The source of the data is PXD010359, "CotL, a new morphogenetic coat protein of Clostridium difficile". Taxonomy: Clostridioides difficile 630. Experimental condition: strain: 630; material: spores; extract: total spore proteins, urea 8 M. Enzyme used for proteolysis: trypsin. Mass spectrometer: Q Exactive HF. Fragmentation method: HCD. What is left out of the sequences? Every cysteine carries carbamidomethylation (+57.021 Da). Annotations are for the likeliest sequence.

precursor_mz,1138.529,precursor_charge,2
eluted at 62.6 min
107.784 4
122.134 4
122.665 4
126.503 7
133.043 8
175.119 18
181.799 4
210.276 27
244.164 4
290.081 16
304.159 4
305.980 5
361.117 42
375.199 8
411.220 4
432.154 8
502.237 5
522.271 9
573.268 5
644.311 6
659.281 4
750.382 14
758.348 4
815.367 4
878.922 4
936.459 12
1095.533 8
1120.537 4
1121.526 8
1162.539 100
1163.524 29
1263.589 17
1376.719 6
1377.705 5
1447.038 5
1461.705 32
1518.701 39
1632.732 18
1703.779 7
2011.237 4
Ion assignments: 1162.539 is y10+, 361.117 is internal CEA, 1518.701 is y14+, 1461.705 is y13+, 1632.732 is y15+, 175.119 is y1+, 1263.589 is y11+, 290.081 is internal CE, 750.382 is y6+, 936.459 is y8+, 522.271 is y4+, 133.043 is immonium C(cam), 375.199 is y3+, 432.154 is internal CEAA, 1703.779 is y16+, 644.311 is b6+, 502.237 is b4+, 573.268 is b5+, 758.348 is b7+, 815.367 is b8+, 304.159 is y2+, 878.922 is y17-H2O++
Possible identities:
- LVCEAANGPTTPEADEVFAER, probability 0.99
Modified residues: only the fixed ones; Molecular formula: C96H150N26O36S; Calculated mass: 2275.0427 Da; Explained intensity: 74%; Backbone bonds with an ion: 13 of 20; Source protein: NAD-specific glutamate dehydrogenase (gluD, P27346); Position in protein: 317-337; Protein's organism: Clostridioides difficile; Measured neutral mass: 2275.043 Da; Order not shown by the fragments: L1-E4, P9-T10, P12-E13, A14-D15, E16-V17